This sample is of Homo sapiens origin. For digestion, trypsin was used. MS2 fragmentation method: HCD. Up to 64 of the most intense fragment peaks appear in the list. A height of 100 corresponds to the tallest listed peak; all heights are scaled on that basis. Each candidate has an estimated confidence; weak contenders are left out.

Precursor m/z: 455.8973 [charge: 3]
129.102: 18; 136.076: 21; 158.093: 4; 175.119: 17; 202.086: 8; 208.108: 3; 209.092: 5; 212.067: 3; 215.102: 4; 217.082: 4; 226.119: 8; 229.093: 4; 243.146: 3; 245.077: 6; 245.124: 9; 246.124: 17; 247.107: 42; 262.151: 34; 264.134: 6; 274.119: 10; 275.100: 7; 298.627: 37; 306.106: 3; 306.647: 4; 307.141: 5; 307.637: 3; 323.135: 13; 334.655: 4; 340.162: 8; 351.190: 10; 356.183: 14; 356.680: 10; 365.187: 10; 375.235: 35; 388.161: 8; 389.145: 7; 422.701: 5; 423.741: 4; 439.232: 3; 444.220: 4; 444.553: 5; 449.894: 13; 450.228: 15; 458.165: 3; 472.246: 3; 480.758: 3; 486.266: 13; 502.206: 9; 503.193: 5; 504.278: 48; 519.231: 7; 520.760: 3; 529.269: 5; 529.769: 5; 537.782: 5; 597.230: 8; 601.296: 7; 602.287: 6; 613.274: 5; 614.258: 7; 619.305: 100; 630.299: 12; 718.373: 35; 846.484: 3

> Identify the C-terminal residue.
R = arginine.

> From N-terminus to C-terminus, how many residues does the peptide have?
11 amino acid residues.

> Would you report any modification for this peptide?
No reportable modification.

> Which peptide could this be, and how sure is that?
QYNNKVDEISR (99%)

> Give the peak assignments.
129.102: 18 [?]; 136.076: 21 [imm. Y]; 158.093: 4 [y1-NH3]; 175.119: 17 [y1]; 202.086: 8 [?]; 208.108: 3 [?]; 209.092: 5 [?]; 212.067: 3 [?]; 215.102: 4 [int(VD)]; 217.082: 4 [int(DE-CO)]; 226.119: 8 [?]; 229.093: 4 [int(NN)]; 243.146: 3 [int(NK)]; 245.077: 6 [int(DE)]; 245.124: 9 [y2-NH3]; 246.124: 17 [?]; 247.107: 42 [?]; 262.151: 34 [y2]; 264.134: 6 [a2]; 274.119: 10 [b2-H2O]; 275.100: 7 [b2-NH3]; 298.627: 37 [?]; 306.106: 3 [?]; 306.647: 4 [?]; 307.141: 5 [?]; 307.637: 3 [?]; 323.135: 13 [?]; 334.655: 4 [?]; 340.162: 8 [?]; 351.190: 10 [?]; 356.183: 14 [?]; 356.680: 10 [?]; 365.187: 10 [b6-H2O++]; 375.235: 35 [y3]; 388.161: 8 [b3-H2O]; 389.145: 7 [b3-NH3]; 422.701: 5 [b7-H2O++]; 423.741: 4 [y7++]; 439.232: 3 [?]; 444.220: 4 [?]; 444.553: 5 [?]; 449.894: 13 [precursor-H2O+++]; 450.228: 15 [precursor-H2O+++ isotope]; 458.165: 3 [?]; 472.246: 3 [y8-NH3++]; 480.758: 3 [y8++]; 486.266: 13 [y4-H2O]; 502.206: 9 [b4-H2O]; 503.193: 5 [b4-NH3]; 504.278: 48 [y4]; 519.231: 7 [?]; 520.760: 3 [?]; 529.269: 5 [y9-NH3++]; 529.769: 5 [y9-NH3++ isotope]; 537.782: 5 [y9++]; 597.230: 8 [?]; 601.296: 7 [y5-H2O]; 602.287: 6 [?]; 613.274: 5 [?]; 614.258: 7 [?]; 619.305: 100 [y5]; 630.299: 12 [b5-H2O]; 718.373: 35 [y6]; 846.484: 3 [?]

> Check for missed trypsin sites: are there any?
The missed-cleavage count is 1, with no cut after K5.

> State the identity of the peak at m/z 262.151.
The ion observed at m/z 262.151 is y2. It represents the last 2 residues (SR), charge 1+.

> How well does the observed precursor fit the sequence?
Taking 455.8968 as the calculated m/z, the error equals +1.2 ppm.

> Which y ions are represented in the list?
y1, y2, y3, y4, y5, y6, y7, y8 and y9.